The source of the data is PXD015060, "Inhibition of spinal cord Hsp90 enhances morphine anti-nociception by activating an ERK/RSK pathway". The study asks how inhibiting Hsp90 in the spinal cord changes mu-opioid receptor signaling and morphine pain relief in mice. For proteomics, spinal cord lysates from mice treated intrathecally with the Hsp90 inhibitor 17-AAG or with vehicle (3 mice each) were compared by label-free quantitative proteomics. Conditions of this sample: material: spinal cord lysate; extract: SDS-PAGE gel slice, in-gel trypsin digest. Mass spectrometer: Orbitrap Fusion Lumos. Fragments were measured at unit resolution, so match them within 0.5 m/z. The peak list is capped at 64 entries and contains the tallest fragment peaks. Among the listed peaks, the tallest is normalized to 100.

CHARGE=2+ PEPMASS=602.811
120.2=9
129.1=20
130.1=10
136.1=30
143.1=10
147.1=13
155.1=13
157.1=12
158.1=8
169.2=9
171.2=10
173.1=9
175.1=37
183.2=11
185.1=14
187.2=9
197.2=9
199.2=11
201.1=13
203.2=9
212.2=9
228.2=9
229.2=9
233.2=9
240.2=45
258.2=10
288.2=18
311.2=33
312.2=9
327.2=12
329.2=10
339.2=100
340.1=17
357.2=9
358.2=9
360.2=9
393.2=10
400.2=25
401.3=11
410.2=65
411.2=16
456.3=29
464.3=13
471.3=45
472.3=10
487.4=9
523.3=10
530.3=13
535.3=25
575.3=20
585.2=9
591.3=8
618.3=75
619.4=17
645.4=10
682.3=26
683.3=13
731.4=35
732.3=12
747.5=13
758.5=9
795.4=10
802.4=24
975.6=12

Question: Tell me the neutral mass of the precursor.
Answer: 1203.607 Da. Working: subtract the proton mass 1.00728 from the m/z, then multiply by 2.

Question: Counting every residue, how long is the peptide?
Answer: 11 residues.

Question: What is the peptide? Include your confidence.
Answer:
- [-17.0265]-QQVALFAAAM[+15.9949]R (almost certain, 99%)

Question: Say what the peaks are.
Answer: [(120.2, "Imm-F"), (157.1, "y1-H2O"), (175.1, "y1"), (212.2, "a2"), (240.2, "b2"), (311.2, "a3"), (339.2, "b3"), (393.2, "y3 or b4-NH3"), (410.2, "b4"), (411.2, "b4 iso1"), (464.3, "y4"), (523.3, "b5"), (535.3, "y5"), (682.3, "y6"), (683.3, "y6 iso1"), (795.4, "y7")]

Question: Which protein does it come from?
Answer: Acetoacetyl-CoA synthetase (Aacs, Q9D2R0), residues 136 to 146.

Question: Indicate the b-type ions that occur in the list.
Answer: b2, b3, b4 and b5.